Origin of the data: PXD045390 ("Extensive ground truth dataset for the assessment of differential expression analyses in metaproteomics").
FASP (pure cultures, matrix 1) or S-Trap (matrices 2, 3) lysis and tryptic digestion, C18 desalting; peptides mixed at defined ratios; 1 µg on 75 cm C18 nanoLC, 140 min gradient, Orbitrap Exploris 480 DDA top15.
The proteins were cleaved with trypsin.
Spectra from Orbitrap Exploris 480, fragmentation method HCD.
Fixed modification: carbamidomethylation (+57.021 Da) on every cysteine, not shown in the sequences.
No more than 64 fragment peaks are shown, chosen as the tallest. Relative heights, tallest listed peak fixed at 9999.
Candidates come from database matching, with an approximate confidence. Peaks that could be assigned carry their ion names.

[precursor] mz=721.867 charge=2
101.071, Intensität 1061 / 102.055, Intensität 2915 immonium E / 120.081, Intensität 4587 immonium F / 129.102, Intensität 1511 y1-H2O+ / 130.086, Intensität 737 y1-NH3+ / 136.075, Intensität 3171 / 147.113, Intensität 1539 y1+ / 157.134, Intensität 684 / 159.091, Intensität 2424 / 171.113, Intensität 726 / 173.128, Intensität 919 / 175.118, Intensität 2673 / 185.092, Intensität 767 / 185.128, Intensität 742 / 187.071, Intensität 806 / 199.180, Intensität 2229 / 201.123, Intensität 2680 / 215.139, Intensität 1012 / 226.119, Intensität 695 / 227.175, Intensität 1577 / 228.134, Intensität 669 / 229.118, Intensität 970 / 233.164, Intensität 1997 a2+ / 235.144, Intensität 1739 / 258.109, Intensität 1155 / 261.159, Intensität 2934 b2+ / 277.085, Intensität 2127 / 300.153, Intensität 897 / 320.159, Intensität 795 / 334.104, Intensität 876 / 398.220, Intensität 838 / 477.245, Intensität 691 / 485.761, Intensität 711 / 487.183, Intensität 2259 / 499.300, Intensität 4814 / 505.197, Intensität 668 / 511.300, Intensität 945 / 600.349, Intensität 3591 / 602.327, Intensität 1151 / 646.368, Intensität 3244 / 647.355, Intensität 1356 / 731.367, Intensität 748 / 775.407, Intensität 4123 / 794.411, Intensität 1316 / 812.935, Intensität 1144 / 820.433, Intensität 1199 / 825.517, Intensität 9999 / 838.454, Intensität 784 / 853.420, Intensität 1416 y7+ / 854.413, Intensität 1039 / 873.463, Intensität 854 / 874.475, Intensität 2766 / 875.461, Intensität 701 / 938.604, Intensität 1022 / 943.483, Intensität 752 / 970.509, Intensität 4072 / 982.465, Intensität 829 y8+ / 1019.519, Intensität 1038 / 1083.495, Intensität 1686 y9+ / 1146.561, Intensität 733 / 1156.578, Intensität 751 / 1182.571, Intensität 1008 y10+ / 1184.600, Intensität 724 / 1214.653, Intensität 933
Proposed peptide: IFVTEFSDLM(ox)PK (fairly confident, 90%)
Mods: oxidation on M10
Chemical formula: C67H103N13O20S
Theoretical neutral mass: 1441.7163 Da
Cleavages seen: 5 of 11